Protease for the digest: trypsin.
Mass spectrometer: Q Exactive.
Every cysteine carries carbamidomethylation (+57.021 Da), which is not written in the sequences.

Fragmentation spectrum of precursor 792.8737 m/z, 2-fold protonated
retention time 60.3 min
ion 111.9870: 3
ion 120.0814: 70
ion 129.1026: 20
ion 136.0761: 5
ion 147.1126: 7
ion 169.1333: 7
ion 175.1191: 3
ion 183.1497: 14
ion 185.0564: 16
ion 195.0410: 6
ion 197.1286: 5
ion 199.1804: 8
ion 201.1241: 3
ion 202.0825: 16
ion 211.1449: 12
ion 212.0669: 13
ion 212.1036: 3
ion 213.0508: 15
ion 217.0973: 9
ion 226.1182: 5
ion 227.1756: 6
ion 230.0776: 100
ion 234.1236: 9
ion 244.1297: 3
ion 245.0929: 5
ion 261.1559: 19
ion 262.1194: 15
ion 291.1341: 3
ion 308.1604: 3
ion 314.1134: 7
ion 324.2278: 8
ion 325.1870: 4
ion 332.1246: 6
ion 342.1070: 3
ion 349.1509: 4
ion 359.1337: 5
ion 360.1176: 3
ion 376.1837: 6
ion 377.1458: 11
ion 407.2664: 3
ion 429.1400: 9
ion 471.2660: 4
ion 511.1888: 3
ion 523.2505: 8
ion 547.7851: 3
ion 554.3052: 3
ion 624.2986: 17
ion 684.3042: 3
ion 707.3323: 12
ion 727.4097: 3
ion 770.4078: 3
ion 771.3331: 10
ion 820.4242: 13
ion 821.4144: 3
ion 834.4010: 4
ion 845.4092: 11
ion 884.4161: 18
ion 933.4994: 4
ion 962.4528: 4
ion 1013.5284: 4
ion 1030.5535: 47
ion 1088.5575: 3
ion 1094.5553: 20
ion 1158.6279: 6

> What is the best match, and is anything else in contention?
DNFNPLLM(+15.99)TFDNK - high

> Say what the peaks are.
120.0814,immonium F
129.1026,y1-H2O+
147.1126,y1+
183.1497,int. PL-CO
199.1804,int. LL-CO
202.0825,a2+
211.1449,int. PL
212.0669,b2-H2O+
212.1036,int. NP
213.0508,b2-NH3+
227.1756,int. LL
230.0776,b2+
234.1236,int. NF-CO
244.1297,y2-NH3+
261.1559,y2+
262.1194,int. NF
324.2278,int. PLL
325.1870,int. NPL
349.1509,a3+
359.1337,b3-H2O+
360.1176,b3-NH3+
376.1837,y3+
377.1458,b3+
471.2660,int. PLLM(+15.99)
511.1888,int. M(+15.99)TFD
523.2505,y4+
547.7851,y9++
624.2986,y5+
684.3042,b6-NH3+
707.3323,y6-CH4SO+
771.3331,y6+
820.4242,y7-CH4SO+
884.4161,y7+
933.4994,y8-CH4SO+
1030.5535,y9-CH4SO+
1094.5553,y9+

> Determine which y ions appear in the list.
y1, y2, y3, y4, y5, y6, y7 and y9.